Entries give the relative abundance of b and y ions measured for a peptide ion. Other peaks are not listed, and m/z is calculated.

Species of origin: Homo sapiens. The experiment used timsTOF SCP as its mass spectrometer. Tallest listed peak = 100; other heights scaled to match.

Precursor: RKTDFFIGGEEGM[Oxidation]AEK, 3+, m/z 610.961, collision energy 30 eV
251.143,62 b(4)²⁺;
276.155,49 y(2);
347.193,35 y(3);
386.251,47 b(3);
398.211,94 b(6)²⁺;
433.682,47 y(8)²⁺;
454.753,84 b(7)²⁺;
462.192,53 y(9)²⁺;
483.264,41 b(8)²⁺;
494.228,37 y(4);
501.278,91 b(4);
511.775,13 b(9)²⁺;
518.734,49 y(10)²⁺;
551.249,81 y(5);
576.296,66 b(10)²⁺;
640.817,55 b(11)²⁺;
648.346,52 b(5);
680.292,40 y(6);
742.846,27 b(13)²⁺;
778.364,35 b(14)²⁺;
795.415,100 b(6);
809.335,56 y(7);
842.885,43 b(15)²⁺;
866.356,56 y(8);
908.499,50 b(7);
923.378,70 y(9);
965.520,11 b(8);
1022.542,46 b(9);
1036.462,38 y(10)

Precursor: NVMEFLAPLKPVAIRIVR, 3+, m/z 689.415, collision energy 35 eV
345.159,84 b(3);
474.202,70 b(4);
621.270,65 b(5);
631.427,82 y(11)²⁺;
666.946,100 y(12)²⁺;
723.488,80 y(13)²⁺;
727.494,58 y(6);
734.354,74 b(6);
861.543,76 y(15)²⁺;
927.063,64 y(16)²⁺

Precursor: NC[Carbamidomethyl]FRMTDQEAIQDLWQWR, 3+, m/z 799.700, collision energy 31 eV
361.198,35 y(2);
422.149,29 b(3);
489.257,33 y(3);
572.799,39 y(8)²⁺;
591.737,100 b(9)²⁺;
627.255,52 b(10)²⁺;
675.336,32 y(4);
683.798,55 b(11)²⁺;
788.420,35 y(5);
805.340,38 b(13)²⁺;
903.447,14 y(6);
925.365,32 b(7);
1031.506,33 y(7);
1144.590,15 y(8)